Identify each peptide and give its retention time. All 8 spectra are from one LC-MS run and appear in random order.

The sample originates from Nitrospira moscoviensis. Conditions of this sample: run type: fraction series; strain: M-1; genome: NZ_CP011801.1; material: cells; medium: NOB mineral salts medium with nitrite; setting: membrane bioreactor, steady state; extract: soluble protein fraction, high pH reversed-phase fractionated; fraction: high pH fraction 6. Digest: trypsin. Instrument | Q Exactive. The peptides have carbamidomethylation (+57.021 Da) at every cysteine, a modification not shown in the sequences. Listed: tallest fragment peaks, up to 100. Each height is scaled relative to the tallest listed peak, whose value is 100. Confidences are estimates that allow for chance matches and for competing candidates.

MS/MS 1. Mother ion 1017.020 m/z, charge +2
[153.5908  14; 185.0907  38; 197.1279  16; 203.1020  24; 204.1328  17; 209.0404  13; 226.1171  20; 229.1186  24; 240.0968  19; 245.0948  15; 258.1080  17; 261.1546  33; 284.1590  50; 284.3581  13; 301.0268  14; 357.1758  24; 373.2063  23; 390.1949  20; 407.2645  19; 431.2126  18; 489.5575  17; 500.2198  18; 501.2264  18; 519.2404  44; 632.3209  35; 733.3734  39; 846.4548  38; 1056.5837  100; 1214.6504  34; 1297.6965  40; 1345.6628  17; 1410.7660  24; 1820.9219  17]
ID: TTVEQIM[+15.9949]SAPILTIEENK
Match confidence: 99%
Labelled peaks:
m/z 261.1546: y2 +NK
m/z 390.1949: y3 +E
m/z 519.2404: y4 +E
m/z 632.3209: y5 +I
m/z 733.3734: y6 +T
m/z 846.4548: y7 +L
m/z 1056.5837: y9 +PI
m/z 1214.6504: y11 +SA
m/z 203.1020: b2 +TT
m/z 431.2126: b4 +VE
m/z 501.2264: y4-18
m/z 1297.6965: y12-64
m/z 185.0907: b2-18
m/z 284.1590: b3-18
m/z 229.1186: int(VE)
m/z 240.0968: int(EQ-18)
m/z 258.1080: int(EQ)
m/z 357.1758: int(VEQ)
Recorded at 75.2 min

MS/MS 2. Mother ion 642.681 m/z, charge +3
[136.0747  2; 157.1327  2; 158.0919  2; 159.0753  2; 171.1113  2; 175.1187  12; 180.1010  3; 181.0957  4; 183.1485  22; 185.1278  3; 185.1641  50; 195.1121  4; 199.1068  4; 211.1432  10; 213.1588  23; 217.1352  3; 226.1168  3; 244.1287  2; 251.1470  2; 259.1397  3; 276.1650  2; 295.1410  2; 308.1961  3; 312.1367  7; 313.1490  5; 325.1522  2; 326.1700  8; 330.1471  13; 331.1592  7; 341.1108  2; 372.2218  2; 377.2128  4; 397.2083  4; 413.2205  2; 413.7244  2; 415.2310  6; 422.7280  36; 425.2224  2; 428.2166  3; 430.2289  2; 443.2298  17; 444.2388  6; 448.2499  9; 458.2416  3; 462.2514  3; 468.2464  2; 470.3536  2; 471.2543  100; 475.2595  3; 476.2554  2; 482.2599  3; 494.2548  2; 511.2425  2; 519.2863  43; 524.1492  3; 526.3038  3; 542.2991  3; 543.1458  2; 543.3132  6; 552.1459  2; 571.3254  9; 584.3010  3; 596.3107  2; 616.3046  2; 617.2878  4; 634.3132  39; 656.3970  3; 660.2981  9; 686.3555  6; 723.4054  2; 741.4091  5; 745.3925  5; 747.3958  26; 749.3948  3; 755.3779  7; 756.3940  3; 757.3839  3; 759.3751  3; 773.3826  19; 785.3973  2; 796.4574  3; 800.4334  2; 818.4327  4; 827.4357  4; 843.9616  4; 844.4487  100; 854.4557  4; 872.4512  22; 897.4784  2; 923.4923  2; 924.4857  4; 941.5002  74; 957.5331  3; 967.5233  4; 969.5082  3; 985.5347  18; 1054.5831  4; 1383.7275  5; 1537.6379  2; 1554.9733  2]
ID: LVSDKPTMLPPLDAATTR
Match confidence: 99%
Labelled peaks:
m/z 175.1187: y1 +R
m/z 276.1650: y2 +T
m/z 377.2128: y3 +T
m/z 448.2499: y4 +A
m/z 519.2863: y5 +A
m/z 634.3132: y6 +D
m/z 747.3958: y7 +L
m/z 844.4487: y8 +P
m/z 422.7280: y8^2
m/z 941.5002: y9 +P
m/z 471.2543: y9^2
m/z 1054.5831: y10 +L
m/z 1383.7275: y13 +PTM
m/z 213.1588: b2 +LV
m/z 543.3132: b5 +SDK
m/z 741.4091: b7 +PT
m/z 872.4512: b8 +M
m/z 985.5347: b9 +L
m/z 158.0919: y1-17
m/z 259.1397: y2-17
m/z 616.3046: y6-18
m/z 617.2878: y6-17
m/z 413.7244: y8-18^2
m/z 923.4923: y9-18
m/z 462.2514: y9-18^2
m/z 397.2083: b4-18
m/z 723.4054: b7-18
m/z 428.2166: b8-17^2
m/z 967.5233: b9-18
m/z 185.1641: a2
m/z 957.5331: a9
m/z 171.1113: int(PT-28)
m/z 181.0957: int(PT-18)
m/z 183.1485: int(LP-28)
m/z 195.1121: int(PP)
m/z 199.1068: int(PT)
m/z 211.1432: int(LP)
m/z 244.1287: int(DK)
m/z 308.1961: int(LPP)
m/z 312.1367: int(PTM-18)
m/z 313.1490: int(SDK-18)
m/z 326.1700: int(PLD)
m/z 330.1471: int(PTM)
m/z 331.1592: int(SDK)
m/z 430.2289: int(VSDK)
m/z 443.2298: int(PTML)
m/z 458.2416: int(KPTM)
m/z 468.2464: int(PLDAA)
Recorded at 56.7 min

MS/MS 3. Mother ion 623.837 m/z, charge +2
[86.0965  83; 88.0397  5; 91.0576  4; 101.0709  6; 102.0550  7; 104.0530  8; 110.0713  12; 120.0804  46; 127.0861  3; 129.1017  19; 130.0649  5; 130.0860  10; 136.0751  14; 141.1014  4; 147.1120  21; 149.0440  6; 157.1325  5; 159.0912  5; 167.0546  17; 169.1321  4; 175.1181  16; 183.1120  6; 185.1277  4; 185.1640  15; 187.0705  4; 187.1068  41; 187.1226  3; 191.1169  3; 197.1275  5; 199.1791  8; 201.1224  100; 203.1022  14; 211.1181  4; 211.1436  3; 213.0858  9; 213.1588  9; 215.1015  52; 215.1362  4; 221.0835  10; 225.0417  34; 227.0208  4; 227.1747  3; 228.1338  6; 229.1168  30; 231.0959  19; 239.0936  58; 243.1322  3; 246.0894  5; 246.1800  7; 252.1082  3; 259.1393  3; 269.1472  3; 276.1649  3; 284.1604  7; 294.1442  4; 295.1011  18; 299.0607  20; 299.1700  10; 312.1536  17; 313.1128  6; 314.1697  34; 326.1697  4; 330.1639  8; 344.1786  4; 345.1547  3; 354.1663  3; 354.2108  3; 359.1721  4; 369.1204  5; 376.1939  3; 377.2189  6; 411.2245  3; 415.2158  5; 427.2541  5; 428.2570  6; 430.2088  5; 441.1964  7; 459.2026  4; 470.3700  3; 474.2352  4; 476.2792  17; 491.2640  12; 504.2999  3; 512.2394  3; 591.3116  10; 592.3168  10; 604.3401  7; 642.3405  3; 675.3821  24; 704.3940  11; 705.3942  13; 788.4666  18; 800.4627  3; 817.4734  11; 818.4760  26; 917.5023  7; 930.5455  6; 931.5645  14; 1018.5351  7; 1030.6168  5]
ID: DLTELAINMVK
Match confidence: 99%
Labelled peaks:
m/z 147.1120: y1 +K
m/z 246.1800: y2 +V
m/z 377.2189: y3 +M
m/z 491.2640: y4 +N
m/z 604.3401: y5 +I
m/z 675.3821: y6 +A
m/z 788.4666: y7 +L
m/z 917.5023: y8 +E
m/z 229.1168: b2 +DL
m/z 330.1639: b3 +T
m/z 459.2026: b4 +E
m/z 129.1017: y1-18
m/z 130.0860: y1-17
m/z 474.2352: y4-17
m/z 312.1536: b3-18
m/z 441.1964: b4-18
m/z 88.0397: a1
m/z 201.1224: a2
m/z 299.1700: int(AIN)
m/z 326.1697: int(LTE-18)
m/z 344.1786: int(LTE)
m/z 345.1547: int(NMV)
m/z 359.1721: int(INM)
m/z 415.2158: int(TELA)
m/z 430.2088: int(AINM)
m/z 86.0965: Imm-L/I
m/z 102.0550: Imm-E
m/z 104.0530: Imm-M
Probably co-isolated: DVVILLDSITR (2+, m/z 622.36): y1 175.1181, b2 215.1015, y2 276.1649, b3 314.1697, b4 427.2541, y4 476.2792, y6 704.3940, y7 817.4734
Recorded at 88.5 min

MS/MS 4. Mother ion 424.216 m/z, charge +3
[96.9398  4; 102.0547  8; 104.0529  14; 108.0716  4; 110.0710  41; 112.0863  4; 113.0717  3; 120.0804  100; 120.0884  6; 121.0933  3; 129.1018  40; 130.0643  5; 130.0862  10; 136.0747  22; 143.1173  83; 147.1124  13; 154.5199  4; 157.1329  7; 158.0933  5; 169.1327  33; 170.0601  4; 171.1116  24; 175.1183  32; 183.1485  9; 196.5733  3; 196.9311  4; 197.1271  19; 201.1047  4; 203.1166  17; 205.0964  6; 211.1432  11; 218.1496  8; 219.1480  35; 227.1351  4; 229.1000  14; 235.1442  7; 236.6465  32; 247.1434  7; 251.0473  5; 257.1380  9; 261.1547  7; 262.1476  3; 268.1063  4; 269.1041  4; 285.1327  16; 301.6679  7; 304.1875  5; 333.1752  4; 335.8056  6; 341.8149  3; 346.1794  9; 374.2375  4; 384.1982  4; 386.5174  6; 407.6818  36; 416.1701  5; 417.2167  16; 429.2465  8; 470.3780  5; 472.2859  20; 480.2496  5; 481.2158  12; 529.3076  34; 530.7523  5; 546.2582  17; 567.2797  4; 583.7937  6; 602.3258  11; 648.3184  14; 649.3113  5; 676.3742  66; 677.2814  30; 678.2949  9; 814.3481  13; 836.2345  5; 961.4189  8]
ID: IPVFHMEAGNR
Match confidence: 99%
Labelled peaks:
m/z 175.1183: y1 +R
m/z 346.1794: y3 +GN
m/z 417.2167: y4 +A
m/z 546.2582: y5 +E
m/z 814.3481: y7 +HM
m/z 407.6818: y7^2
m/z 961.4189: y8 +F
m/z 481.2158: y8^2
m/z 530.7523: y9^2 +V
m/z 386.5174: y10^3 +P
m/z 211.1432: b2 +IP
m/z 158.0933: y1-17
m/z 183.1485: a2
m/z 384.1982: int(VFH)
m/z 416.1701: int(FHM)
m/z 102.0547: Imm-E
m/z 104.0529: Imm-M
m/z 110.0710: Imm-H
m/z 112.0863: Imm-R-17
m/z 120.0804: Imm-F
Recorded at 40.0 min

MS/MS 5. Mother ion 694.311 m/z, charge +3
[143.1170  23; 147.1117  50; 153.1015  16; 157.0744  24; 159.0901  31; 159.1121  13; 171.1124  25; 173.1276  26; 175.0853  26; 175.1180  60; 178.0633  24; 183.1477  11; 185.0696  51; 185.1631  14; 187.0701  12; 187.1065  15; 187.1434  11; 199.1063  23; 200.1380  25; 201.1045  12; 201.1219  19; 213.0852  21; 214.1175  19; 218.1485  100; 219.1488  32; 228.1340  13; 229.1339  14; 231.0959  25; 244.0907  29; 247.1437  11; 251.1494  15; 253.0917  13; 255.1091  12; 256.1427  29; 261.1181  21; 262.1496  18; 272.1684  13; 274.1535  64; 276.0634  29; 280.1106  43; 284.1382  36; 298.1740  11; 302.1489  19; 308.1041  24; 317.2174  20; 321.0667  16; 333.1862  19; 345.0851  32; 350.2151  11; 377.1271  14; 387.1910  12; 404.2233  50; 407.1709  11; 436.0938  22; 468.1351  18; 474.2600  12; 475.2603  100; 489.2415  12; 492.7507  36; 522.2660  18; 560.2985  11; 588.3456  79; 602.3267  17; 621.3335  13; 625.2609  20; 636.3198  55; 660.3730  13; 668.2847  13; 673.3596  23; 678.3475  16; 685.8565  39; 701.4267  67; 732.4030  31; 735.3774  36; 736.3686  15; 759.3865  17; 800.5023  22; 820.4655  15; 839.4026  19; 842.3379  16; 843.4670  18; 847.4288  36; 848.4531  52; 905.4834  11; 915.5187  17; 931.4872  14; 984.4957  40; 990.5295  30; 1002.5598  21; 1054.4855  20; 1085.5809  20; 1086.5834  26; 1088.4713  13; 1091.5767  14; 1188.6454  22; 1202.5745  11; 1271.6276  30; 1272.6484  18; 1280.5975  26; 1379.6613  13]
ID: GADCCFVSSLHDGMNLVAK
Match confidence: 99%
Labelled peaks:
m/z 147.1117: y1 +K
m/z 218.1485: y2 +A
m/z 317.2174: y3 +V
m/z 159.1121: y3^2
m/z 732.4030: y7
m/z 847.4288: y8 +D
m/z 984.4957: y9 +H
m/z 492.7507: y9^2
m/z 1271.6276: y12 +SSL
m/z 636.3198: y12^2
m/z 685.8565: y13^2 +V
m/z 759.3865: y14^2 +F
m/z 839.4026: y15^2 +C
m/z 244.0907: b3 +GAD
m/z 200.1380: y2-18
m/z 201.1219: y2-17
m/z 407.1709: int(CFV)
m/z 436.0938: int(DCC)
m/z 468.1351: int(CCF)
Probably co-isolated: TVPTFGLALAGADR (2+, m/z 694.88): y1 175.1180, b3 298.1740, y5 489.2415, y7 673.3596, y9 843.4670, y10 990.5295, y11 1091.5767
Recorded at 72.7 min

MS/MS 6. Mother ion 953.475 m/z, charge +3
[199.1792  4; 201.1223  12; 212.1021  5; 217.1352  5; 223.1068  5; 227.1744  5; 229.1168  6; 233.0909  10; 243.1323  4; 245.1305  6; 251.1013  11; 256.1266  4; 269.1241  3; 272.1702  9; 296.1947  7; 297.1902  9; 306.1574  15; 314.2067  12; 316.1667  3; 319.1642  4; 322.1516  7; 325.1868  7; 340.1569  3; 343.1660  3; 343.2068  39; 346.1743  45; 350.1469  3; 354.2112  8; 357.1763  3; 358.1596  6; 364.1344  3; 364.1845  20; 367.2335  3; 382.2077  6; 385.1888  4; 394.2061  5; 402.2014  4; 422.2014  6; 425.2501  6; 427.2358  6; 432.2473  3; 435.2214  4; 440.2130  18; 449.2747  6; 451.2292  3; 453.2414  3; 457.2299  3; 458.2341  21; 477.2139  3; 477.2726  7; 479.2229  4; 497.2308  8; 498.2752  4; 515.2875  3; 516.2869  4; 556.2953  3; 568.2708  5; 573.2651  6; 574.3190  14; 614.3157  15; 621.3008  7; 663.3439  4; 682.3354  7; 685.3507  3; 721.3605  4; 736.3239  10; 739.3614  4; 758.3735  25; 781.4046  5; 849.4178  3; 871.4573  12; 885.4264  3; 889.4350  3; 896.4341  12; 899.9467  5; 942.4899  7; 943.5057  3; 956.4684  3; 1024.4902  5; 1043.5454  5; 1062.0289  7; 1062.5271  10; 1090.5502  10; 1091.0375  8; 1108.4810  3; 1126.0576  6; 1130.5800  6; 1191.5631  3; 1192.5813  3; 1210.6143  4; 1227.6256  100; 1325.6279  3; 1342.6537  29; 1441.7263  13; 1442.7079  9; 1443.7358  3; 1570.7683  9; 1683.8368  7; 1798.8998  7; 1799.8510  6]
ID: YSLLMAGPGGIDLEVDPSTAIGKDDAPR
Match confidence: 99%
Labelled peaks:
m/z 272.1702: y2 +PR
m/z 343.2068: y3 +A
m/z 458.2341: y4 +D
m/z 573.2651: y5 +D
m/z 758.3735: y7 +GK
m/z 871.4573: y8 +I
m/z 942.4899: y9 +A
m/z 1043.5454: y10 +T
m/z 1130.5800: y11 +S
m/z 1227.6256: y12 +P
m/z 614.3157: y12^2
m/z 1342.6537: y13 +D
m/z 1441.7263: y14 +V
m/z 721.3605: y14^2
m/z 1570.7683: y15 +E
m/z 1683.8368: y16 +L
m/z 1798.8998: y17 +D
m/z 899.9467: y17^2
m/z 956.4684: y18^2 +I
m/z 1062.0289: y21^2 +PGG
m/z 1090.5502: y22^2 +G
m/z 1126.0576: y23^2 +A
m/z 1191.5631: y24^2 +M
m/z 251.1013: b2 +YS
m/z 364.1845: b3 +L
m/z 477.2726: b4 +L
m/z 427.2358: y8-18^2
m/z 1210.6143: y12-17
m/z 1325.6279: y13-17
m/z 233.0909: b2-18
m/z 346.1743: b3-18
m/z 1192.5813: b24-17^2
m/z 223.1068: a2
m/z 449.2747: a4
m/z 199.1792: int(LL-28)
m/z 201.1223: int(SL)
m/z 212.1021: int(GPG)
m/z 217.1352: int(LM-28)
m/z 227.1744: int(LL)
m/z 229.1168: int(ID)
m/z 243.1323: int(LE)
m/z 245.1305: int(LM)
m/z 269.1241: int(GPGG)
m/z 296.1947: int(SLL-18)
m/z 314.2067: int(SLL)
m/z 316.1667: int(LMA)
m/z 325.1868: int(PGGI)
m/z 357.1763: int(PSTA)
m/z 358.1596: int(DLE)
m/z 440.2130: int(PGGID)
m/z 457.2299: int(DLEV)
m/z 1062.5271: y21^2 M+1
Recorded at 92.9 min

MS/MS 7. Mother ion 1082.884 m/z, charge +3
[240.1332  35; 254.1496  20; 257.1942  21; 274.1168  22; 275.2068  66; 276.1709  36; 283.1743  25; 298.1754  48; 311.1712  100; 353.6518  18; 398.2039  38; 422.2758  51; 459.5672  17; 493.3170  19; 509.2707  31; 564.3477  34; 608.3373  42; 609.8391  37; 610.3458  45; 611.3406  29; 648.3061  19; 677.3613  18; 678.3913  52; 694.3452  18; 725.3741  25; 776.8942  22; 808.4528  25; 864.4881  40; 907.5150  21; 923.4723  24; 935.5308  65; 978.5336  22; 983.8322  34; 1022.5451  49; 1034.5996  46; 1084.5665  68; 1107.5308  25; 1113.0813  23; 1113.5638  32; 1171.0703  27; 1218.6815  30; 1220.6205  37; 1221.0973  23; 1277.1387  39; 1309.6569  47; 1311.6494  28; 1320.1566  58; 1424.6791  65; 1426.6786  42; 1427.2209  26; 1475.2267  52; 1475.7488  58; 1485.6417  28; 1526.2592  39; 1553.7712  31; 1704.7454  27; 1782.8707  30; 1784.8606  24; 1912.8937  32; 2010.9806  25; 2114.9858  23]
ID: VPTPNVSLVDLTVETEKDCDVASVNAAFKK
Match confidence: 99%
Labelled peaks:
m/z 275.2068: y2 +KK
m/z 422.2758: y3 +F
m/z 493.3170: y4 +A
m/z 564.3477: y5 +A
m/z 678.3913: y6 +N
m/z 864.4881: y8 +SV
m/z 935.5308: y9 +A
m/z 1034.5996: y10 +V
m/z 1309.6569: y12 +CD
m/z 1424.6791: y13 +D
m/z 776.8942: y14^2 +K
m/z 1782.8707: y16 +TE
m/z 2010.9806: y18 +VE
m/z 1320.1566: y24^2
m/z 1475.2267: y27^2 +PNV
m/z 983.8322: y27^3
m/z 298.1754: b3 +VPT
m/z 509.2707: b5 +PN
m/z 608.3373: b6 +V
m/z 808.4528: b8 +SL
m/z 907.5150: b9 +V
m/z 1022.5451: b10 +D
m/z 257.1942: y2-18
m/z 1311.6494: y24-17^2
m/z 677.3613: b7-18
m/z 1218.6815: b12-18
m/z 276.1709: int(FK)
m/z 311.1712: int(PNV)
m/z 398.2039: int(PNVS)
Recorded at 85.5 min

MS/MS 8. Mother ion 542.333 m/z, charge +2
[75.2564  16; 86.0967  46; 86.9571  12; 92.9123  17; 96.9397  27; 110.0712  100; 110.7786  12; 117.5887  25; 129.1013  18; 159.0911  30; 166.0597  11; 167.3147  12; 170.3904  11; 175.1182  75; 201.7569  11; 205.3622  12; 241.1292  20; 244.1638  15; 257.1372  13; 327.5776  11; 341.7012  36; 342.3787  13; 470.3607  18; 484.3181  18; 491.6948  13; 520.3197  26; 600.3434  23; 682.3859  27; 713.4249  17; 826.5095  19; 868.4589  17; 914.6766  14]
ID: TRLTQPLVR
Match confidence: 99%
Labelled peaks:
m/z 175.1182: y1 +R
m/z 484.3181: y4 +PLV
m/z 713.4249: y6 +TQ
m/z 826.5095: y7 +L
m/z 600.3434: b5
m/z 241.1292: b2-17
m/z 86.0967: Imm-L/I
Recorded at 22.7 min